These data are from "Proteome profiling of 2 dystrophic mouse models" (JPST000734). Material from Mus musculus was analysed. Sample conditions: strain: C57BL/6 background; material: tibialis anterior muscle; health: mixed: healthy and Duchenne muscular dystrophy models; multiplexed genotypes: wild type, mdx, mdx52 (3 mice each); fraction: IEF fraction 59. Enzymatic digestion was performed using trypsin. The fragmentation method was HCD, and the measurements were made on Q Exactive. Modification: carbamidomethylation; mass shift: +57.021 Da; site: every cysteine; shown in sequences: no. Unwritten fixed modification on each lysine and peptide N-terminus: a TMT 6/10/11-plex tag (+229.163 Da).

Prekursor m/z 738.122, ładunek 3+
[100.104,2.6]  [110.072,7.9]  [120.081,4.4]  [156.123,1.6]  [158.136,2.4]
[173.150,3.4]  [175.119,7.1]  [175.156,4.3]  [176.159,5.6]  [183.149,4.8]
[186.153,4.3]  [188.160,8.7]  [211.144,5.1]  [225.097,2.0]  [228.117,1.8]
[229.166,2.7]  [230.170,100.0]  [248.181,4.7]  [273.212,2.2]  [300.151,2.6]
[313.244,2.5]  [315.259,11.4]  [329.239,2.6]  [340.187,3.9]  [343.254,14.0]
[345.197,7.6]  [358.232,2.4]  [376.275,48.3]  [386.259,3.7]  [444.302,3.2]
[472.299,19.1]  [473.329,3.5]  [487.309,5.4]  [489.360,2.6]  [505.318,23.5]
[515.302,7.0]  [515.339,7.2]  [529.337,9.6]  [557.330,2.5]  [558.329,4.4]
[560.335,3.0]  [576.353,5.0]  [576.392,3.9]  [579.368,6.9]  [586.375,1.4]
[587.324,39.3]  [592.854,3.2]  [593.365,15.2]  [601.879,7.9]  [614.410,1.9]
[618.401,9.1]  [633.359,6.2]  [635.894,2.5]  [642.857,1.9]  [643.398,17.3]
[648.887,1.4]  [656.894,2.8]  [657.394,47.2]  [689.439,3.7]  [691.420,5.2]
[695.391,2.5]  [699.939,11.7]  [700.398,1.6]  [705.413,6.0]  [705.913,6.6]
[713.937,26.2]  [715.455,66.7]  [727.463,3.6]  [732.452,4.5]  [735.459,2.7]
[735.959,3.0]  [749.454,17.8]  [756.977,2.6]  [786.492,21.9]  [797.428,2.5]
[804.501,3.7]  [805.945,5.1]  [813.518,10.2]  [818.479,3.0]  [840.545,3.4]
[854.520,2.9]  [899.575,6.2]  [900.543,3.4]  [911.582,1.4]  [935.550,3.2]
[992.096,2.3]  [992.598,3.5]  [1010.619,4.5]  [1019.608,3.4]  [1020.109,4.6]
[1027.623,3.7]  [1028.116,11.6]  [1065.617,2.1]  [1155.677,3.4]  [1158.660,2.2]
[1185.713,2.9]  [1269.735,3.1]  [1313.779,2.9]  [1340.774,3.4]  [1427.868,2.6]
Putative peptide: LEDLKQQLAPLEK
Assignment confidence: 99%
Mods: only the fixed ones; Monoisotopic mass: 2211.3447 Da; Intensity explained: 65%; Cleavages seen: 12 of 12; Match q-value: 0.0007; Protein's organism: Mus musculus; Neutral mass: 2211.344 Da; Residues whose order the peaks leave open: none
Annotated peaks: 183.149 is int PL-28, 211.144 is int PL, 230.170 is cleaved tag, 315.259 is a1, 340.187 is int PLE, 343.254 is b1, 358.232 is y4(2+), 376.275 is y1, 444.302 is a2, 472.299 is b2, 487.309 is y2-18, 505.318 is y2, 529.337 is b5(2+), 586.375 is int DLK, 587.324 is b3, 593.365 is b6(2+), 618.401 is y3, 648.887 is b7-17(2+), 657.394 is b7(2+), 713.937 is b8(2+), 715.455 is y4, 727.463 is int LKQQ, 732.452 is precursor-17(3+), 749.454 is b9(2+), 756.977 is y9(2+), 786.492 is y5, 813.518 is y10(2+), 854.520 is b11(2+), 899.575 is y6, 935.550 is y12(2+), 1185.713 is b6, 1313.779 is b7